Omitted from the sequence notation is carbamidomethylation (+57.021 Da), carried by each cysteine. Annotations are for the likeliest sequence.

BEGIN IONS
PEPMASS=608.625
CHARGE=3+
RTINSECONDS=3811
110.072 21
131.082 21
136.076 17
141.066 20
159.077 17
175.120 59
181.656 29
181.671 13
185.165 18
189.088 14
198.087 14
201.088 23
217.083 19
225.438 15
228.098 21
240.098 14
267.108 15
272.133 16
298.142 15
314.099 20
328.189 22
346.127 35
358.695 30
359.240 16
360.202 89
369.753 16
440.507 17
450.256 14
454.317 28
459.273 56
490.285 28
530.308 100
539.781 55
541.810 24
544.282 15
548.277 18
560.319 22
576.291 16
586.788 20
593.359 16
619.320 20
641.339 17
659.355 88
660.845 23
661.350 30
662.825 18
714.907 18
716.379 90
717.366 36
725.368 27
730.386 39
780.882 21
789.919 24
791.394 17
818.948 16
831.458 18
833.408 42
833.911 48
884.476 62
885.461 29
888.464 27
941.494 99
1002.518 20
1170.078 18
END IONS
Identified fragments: y1+ 175.120, y3+ 359.240, y4+ 490.285, y6+ 716.379, y6++ 358.695, y8+ 884.476, y9+ 941.494, y10++ 539.781, y12++ 660.845, y13++ 725.368, y15++ 833.408, b2+ 159.077, y14-H2O++ 780.882, b2-H2O+ 141.066, b3-H2O+ 228.098, a2+ 131.082, int. APE 298.142, int. SEE 346.127, Imm-H 110.072, y12++ iso1 661.350, y15++ iso1 833.911
Peptide matches: {"GTSEEIEHGPAPEMLAR": "99%"}
Mods: none
Chemical formula: C76H122N22O28S
Calculated monoisotopic mass: 1822.8520 Da
Share of listed intensity explained: 41%
Bond coverage: 10 of 16
Organism: Mycobacterium tuberculosis
Observed mass: 1822.853 Da
Order not shown by the fragments: G1-T2, S3-E4, I6-E7, P10-A11, P12-E13, L15-A16
Further peaks fit a co-eluting peptide: RVVVSKDDTVIVDGGGTAEAVANR (4+, m/z 607.83): y3+ 360.202, b4+ 454.317, y4+ 459.273, y5+ 530.308, y6+ 659.355, y7+ 730.386, y9+ 888.464

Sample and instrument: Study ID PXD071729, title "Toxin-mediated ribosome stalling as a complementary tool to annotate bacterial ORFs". The biological material was derived from Mycobacterium tuberculosis H37Rv. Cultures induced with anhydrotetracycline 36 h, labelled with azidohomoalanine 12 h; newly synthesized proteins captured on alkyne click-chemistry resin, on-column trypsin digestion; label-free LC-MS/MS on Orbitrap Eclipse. The peptides result from digestion with trypsin. The data come from Orbitrap Eclipse.